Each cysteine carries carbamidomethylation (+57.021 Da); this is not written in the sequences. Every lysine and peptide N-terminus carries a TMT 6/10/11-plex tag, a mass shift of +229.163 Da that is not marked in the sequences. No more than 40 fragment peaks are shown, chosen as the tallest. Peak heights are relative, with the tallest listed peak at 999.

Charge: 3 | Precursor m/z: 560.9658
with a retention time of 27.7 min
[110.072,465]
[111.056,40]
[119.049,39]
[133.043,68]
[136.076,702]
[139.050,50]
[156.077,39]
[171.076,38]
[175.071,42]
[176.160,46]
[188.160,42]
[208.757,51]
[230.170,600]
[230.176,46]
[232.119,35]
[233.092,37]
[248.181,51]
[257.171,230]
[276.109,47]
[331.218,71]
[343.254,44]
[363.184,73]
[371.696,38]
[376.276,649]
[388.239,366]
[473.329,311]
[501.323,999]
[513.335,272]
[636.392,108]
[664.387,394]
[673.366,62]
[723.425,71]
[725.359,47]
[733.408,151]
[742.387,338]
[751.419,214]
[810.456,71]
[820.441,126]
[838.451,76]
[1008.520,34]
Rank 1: TGIYSSTS[Dehydrated]CHK
Posterior probability: 0.90
PTMs: dehydration on S8; Elemental formula: C67[13C]8H119N17[15N]2O22S; Calculated mass: 1679.8707 Da; Share of listed intensity explained: 92%; Cleavages seen: 10 of 10; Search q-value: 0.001; Observed mass: 1679.876 Da
Fragment ions:
- b3, 501.323
- immonium Y, 136.076
- y1, 376.276
- intact tag, 230.170
- immonium H, 110.072
- b4, 664.387
- b2, 388.239
- y4, 742.387
- a3, 473.329
- y2, 513.335
- y2++, 257.171
- b5, 751.419
- b5-H2O, 733.408
- b6-H2O, 820.441
- a4, 636.392
- b6, 838.451
- y4-NH3++, 363.184
- a5, 723.425
- b1, 331.218
- a6, 810.456
- immonium C(cam), 133.043
- y3, 673.366
- y4-NH3, 725.359
- int(SS), 175.071
- int(TS[Dehydrated]), 171.076
- y4++, 371.696
- b8, 1008.520

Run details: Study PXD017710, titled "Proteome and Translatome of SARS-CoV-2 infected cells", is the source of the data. Sample source (organism): Homo sapiens. Conditions of this sample: run type: fraction series; material: cells; fraction: 8. Digestion was done with trypsin. Fragment spectra were generated by HCD and measured on Q Exactive HF.